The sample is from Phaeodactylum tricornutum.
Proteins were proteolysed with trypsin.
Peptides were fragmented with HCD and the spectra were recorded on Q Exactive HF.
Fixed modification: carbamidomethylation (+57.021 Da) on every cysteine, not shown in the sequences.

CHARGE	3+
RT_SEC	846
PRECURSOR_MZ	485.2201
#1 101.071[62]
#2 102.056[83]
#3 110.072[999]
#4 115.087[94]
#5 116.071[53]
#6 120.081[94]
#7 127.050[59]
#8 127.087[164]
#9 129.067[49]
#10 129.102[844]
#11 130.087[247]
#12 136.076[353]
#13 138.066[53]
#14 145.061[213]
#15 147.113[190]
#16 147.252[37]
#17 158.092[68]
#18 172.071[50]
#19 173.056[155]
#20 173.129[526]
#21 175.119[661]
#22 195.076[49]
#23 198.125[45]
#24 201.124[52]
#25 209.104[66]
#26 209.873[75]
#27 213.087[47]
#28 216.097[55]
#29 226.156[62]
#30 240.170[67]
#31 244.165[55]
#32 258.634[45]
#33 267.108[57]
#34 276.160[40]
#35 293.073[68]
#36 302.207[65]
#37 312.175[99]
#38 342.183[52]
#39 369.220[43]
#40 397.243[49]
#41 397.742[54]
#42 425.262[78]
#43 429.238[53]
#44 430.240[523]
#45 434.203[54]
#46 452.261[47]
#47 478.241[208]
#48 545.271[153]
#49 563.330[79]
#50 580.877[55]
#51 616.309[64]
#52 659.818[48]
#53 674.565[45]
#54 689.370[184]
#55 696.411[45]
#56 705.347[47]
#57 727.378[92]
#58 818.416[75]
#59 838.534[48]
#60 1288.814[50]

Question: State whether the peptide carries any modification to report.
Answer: No reportable modification.

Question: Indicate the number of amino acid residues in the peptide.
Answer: A total of 12 residues.

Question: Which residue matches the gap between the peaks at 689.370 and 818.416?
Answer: The observed gap, 129.046, agrees with the residue mass of glutamate (E), 129.043.

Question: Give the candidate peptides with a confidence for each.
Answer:
#1 DGNPDHETYLHR	confident

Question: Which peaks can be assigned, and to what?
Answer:
m/z 102.056: imm(E)
m/z 110.072: imm(H)
m/z 136.076: imm(Y)
m/z 145.061: a2
m/z 158.092: y1-17
m/z 173.056: b2
m/z 175.119: y1
m/z 312.175: y2
m/z 425.262: y3
m/z 478.241: y7(2+)
m/z 689.370: y5
m/z 818.416: y6
Likely co-fragmented peptide: SGAAKPTNLADGPTR [z=3] - b3 216.097, y4 430.240, y5 545.271, y6 616.309, b8 727.378